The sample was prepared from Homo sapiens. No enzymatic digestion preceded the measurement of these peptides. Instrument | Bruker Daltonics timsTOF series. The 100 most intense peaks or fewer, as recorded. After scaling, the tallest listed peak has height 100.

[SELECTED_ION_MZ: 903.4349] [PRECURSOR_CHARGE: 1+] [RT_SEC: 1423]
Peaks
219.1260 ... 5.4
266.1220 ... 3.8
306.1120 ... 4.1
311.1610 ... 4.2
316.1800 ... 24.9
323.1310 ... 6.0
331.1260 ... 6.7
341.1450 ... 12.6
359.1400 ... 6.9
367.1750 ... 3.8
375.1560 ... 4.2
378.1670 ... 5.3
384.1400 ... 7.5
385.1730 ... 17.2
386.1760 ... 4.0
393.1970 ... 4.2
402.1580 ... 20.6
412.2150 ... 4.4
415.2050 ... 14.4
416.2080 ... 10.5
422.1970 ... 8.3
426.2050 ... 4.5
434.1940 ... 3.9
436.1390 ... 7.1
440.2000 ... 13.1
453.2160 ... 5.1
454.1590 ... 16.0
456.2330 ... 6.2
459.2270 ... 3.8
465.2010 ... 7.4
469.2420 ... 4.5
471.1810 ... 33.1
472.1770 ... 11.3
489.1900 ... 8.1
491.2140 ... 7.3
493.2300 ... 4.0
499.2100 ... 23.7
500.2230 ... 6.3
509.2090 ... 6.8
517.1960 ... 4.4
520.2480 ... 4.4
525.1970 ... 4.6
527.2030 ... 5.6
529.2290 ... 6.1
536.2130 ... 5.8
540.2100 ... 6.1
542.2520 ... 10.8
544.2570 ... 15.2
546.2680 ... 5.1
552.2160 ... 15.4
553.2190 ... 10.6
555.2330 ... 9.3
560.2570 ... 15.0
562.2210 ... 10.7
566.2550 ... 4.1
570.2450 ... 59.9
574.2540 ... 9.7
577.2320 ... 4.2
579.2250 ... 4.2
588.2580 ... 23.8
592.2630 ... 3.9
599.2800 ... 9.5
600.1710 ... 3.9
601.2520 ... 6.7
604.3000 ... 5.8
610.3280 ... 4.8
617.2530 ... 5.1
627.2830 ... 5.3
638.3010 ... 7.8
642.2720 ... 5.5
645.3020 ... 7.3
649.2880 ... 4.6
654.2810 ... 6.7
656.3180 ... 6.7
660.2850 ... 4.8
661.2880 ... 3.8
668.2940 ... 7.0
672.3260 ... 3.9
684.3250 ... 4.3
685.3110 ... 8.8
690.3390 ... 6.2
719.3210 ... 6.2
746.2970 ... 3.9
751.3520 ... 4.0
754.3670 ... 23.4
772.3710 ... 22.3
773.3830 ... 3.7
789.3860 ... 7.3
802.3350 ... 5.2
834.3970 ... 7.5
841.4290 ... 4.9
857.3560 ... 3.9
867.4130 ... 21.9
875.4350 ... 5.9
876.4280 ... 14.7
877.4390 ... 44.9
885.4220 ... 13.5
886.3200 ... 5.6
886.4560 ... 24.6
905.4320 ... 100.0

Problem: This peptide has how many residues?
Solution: 9 residues.

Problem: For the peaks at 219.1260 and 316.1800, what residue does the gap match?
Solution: A difference of 97.0540 is observed; it matches proline (P), residue mass 97.0528.

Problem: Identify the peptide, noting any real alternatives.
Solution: SENASVPSL [confident]

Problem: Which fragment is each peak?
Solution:
* 219.1260 = y2
* 316.1800 = y3
* 331.1260 = b3
* 384.1400 = b4-H2O
* 402.1580 = b4
* 471.1810 = b5-H2O
* 472.1770 = b5-NH3
* 489.1900 = b5
* 560.2570 = a6
* 570.2450 = b6-H2O
* 588.2580 = b6
* 668.2940 = b7-NH3
* 685.3110 = b7
* 772.3710 = b8
* 773.3830 = b8 isotope
* 885.4220 = prec-H2O

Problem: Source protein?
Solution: Histone acetyltransferase p300 (EP300, Q09472), residues 545 to 553.

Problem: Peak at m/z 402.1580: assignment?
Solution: m/z: 402.1580 | Ion: b4 | Description: the first 4 residues (SENA), charge 1+

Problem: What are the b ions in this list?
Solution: b3, b4, b5, b6, b7 and b8.